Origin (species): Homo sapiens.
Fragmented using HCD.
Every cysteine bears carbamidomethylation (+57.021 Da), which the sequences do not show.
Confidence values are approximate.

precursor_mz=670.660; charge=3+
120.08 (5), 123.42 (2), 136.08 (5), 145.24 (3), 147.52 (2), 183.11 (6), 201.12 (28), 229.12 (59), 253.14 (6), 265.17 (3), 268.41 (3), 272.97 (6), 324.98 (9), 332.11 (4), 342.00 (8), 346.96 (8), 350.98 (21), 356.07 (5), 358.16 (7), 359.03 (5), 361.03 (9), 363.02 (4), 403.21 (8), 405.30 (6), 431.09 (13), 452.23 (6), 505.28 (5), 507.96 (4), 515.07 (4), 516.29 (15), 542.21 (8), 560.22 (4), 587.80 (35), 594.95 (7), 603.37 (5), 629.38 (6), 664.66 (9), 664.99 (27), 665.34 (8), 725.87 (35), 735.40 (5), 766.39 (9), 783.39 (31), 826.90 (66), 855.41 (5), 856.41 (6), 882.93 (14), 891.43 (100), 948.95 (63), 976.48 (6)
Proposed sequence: LDESDLYSLAHSYLGGGGR (confidence 0.99)
Elemental formula: C87H132N24O31; Cleavages seen: 10 of 18; Source protein: Nuclear protein 1 (NUPR1, O60356); Protein positions: 24-42; Protein's organism: Homo sapiens; Order taken from the database: L6-Y7, S8-A10, S12-Y13, G15-R19
Annotated peaks: [(136.08, "Y immonium"), (201.12, "a(2)"), (229.12, "b(2)"), (332.11, "internal DES"), (358.16, "b(3)"), (403.21, "y(5)"), (452.23, "y(9) 2+"), (516.29, "y(6)"), (542.21, "b(5)-H2O"), (560.22, "b(5)"), (587.80, "y(12) 2+"), (664.66, "prec-H2O 3+"), (664.99, "prec-NH3 3+"), (725.87, "y(14) 2+"), (766.39, "y(8)"), (783.39, "y(15) 2+"), (826.90, "y(16) 2+"), (891.43, "y(17) 2+"), (948.95, "y(18) 2+")]